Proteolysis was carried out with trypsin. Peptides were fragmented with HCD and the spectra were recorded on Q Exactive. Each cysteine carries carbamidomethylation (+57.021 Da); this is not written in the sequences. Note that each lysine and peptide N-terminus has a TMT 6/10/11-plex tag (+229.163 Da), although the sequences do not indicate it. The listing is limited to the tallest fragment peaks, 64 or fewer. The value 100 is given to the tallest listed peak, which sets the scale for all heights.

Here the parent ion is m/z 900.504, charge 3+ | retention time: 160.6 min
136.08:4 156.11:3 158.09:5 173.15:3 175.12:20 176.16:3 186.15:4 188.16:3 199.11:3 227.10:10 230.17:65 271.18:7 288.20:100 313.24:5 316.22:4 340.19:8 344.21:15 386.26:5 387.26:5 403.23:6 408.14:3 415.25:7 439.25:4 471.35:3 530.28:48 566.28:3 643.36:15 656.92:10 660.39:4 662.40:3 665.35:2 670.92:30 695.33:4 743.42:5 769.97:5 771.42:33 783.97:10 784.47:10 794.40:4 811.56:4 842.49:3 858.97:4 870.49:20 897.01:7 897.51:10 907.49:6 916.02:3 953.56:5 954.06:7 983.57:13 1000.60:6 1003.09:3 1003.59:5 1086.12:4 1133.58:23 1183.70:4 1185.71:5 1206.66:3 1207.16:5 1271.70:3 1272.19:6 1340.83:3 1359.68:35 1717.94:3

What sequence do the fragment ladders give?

The neutral mass of the precursor (m/z 900.504, 3+) is 2698.490 Da.

y ladder, read from the C-terminal end, beginning with water plus a proton (19.018):
y1 175.12: +156.10 = R
y2 288.20: +113.08 = L/I
y3 403.23: +115.03 = D
y5 695.33: +292.10 = possibly E + Y (order not shown)
y6 794.40: +99.07 = V
y7 907.49: +113.09 = L/I
y9 1133.58: +226.09 = possibly E + P (order not shown)
y11 1359.68: +226.10 = possibly E + P (order not shown)
Difference between MH+ and the last y ion: 1339.82 = residues not identified by this step

Reading the b ions from the N-terminus, with a proton (1.007) as the start:
b1 344.21: +343.20 = N with the terminal +229.16
b2 415.25: +71.04 = A
b3 530.28: +115.03 = D
b4 643.36: +113.08 = L/I
b5 771.42: +128.06 = Q
b6 870.49: +99.07 = V
b7 983.57: +113.08 = L/I
b8 1340.83: +357.26 = K(+229.16)

Putting the steps together: NADLQVLK[gap 226.10][gap 226.09]LV[gap 292.10]DLR. This is not a full sequence. L is written for L/I.

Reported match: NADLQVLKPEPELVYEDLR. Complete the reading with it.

PE weighs 226.095, for the gap of 226.10.
PE weighs 226.095, for the gap of 226.09.
YE weighs 292.106, for the gap of 292.10.
Peptide mass: 2698.495 Da (calculated).

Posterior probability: 99%
Peak identities:
  136.08 imm Y
  158.09 y1-17
  175.12 y1
  199.11 internal PE-28
  227.10 internal PE
  230.17 cleaved tag
  271.18 y2-17
  288.20 y2
  316.22 a1
  340.19 internal PEL
  344.21 b1
  387.26 a2
  403.23 y3
  408.14 internal YED
  415.25 b2
  439.25 internal PELV
  471.35 internal LK
  530.28 b3
  566.28 internal PEPEL
  643.36 b4
  662.40 b8-17^2
  665.35 internal PEPELV
  670.92 b8^2
  695.33 y5
  743.42 a5
  771.42 b5
  783.97 b10^2
  784.47 b10^2 M+1
  794.40 y6
  842.49 a6
  858.97 y12^2
  870.49 b6
  897.01 b12^2
  897.51 b12^2 M+1
  907.49 y7
  953.56 b13^2
  954.06 b13^2 M+1
  983.57 b7
  1003.09 b14^2
  1003.59 b14^2 M+1
  1133.58 y9
  1206.66 b17^2
  1207.16 b17^2 M+1
  1340.83 b8
  1359.68 y11